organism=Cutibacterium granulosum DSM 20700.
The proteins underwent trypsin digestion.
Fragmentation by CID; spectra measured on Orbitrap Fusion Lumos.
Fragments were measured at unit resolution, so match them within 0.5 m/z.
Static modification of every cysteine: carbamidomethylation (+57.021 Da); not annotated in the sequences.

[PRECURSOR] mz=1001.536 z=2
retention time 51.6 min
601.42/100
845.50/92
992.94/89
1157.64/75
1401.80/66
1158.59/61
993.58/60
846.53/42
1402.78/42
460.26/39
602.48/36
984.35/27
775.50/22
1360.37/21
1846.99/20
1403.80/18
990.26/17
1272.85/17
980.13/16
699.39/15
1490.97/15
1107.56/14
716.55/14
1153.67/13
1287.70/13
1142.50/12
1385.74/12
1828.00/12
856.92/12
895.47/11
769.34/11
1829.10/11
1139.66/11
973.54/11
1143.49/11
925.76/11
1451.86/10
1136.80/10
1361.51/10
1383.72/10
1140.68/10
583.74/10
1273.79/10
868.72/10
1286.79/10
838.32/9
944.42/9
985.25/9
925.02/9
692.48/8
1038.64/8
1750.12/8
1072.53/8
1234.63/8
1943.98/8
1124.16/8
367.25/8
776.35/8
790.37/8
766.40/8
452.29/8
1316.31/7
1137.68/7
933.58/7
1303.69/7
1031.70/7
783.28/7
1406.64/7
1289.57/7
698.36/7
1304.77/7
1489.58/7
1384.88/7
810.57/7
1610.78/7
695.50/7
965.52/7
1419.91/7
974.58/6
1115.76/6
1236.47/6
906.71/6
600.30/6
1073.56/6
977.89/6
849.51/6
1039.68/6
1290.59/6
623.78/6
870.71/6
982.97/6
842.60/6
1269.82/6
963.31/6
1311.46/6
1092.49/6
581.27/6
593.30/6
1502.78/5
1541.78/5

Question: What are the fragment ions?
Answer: b4 (452.29), y5 (601.42), y5+i (602.48), y6-H2O (698.36), y6-NH3 (699.39), y6 (716.55), b7 (766.40), y7 (845.50), y7+i (846.53), b8 (895.47), precursor-H2O^2 (992.94), y9 (1107.56), b10-H2O (1139.66), b10-H2O+i (1140.68), b10 (1157.64), b10+i (1158.59), b11 (1286.79), b12-H2O (1383.72), b12-H2O+i (1384.88), b12 (1401.80), b12+i (1402.78), y12 (1451.86), b13 (1502.78), b16 (1828.00), b16+i (1829.10)

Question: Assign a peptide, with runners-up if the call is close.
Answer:
1. RPVVVTNEFDEDTIVIR 99%